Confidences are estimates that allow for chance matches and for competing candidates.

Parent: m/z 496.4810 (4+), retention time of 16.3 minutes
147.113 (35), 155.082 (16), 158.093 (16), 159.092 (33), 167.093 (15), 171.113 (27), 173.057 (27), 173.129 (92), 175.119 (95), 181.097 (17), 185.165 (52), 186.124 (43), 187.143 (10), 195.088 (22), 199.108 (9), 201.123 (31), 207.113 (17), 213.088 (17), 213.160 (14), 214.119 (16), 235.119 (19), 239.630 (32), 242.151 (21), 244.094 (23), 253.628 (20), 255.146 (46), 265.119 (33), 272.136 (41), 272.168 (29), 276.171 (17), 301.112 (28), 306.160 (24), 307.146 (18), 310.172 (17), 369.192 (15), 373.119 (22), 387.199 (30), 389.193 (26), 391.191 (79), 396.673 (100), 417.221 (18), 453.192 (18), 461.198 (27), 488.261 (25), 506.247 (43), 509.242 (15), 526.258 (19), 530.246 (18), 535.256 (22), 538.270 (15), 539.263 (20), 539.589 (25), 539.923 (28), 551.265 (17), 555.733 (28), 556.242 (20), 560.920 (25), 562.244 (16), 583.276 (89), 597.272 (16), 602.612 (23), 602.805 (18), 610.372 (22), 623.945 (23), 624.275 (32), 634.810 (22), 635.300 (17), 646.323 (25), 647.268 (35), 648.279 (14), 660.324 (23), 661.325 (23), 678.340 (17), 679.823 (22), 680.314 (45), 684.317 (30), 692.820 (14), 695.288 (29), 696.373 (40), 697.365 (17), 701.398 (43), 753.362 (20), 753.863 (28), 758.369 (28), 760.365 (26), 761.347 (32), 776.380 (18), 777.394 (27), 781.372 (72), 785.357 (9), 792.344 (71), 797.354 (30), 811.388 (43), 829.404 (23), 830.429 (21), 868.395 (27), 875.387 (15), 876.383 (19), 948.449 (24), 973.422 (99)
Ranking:
1. IGDQWDKQHDLGHM[Oxidation]MR (confidence 0.80)
2. IGDQWDKQHDLGHMM[Oxidation]R (confidence 0.10)
Protein match: Fibronectin (Fn1, P11276)
Protein positions: 480-495
Observed mass: 1981.895 Da
Explained peaks for the first candidate: y_1-NH3 (158.093), imm. W (159.092), b_2 (171.113), y_1 (175.119), y_2 (306.160), y_3 (453.192), y_4-CH4SO (526.258), y_9-NH3++ (562.244), y_5-CH4SO (583.276), y_10-CH4SO++ (602.805), y_15+++ (623.945), y_15+++ iso1 (624.275), y_10++ (634.810), y_5 (647.268), y_12-CH4SO++ (753.362), y_12-CH4SO++ iso1 (753.863), y_6 (760.365), y_12++ (785.357), y_7-CH4SO (811.388), y_7 (875.387), y_8-CH4SO (948.449)

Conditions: Biological source: Mus musculus. Recorded for this sample: strain: GAN-KP gastric cancer cells; material: extracellular vesicles from conditioned medium. The proteins had been digested by trypsin. Which instrument? Q Exactive.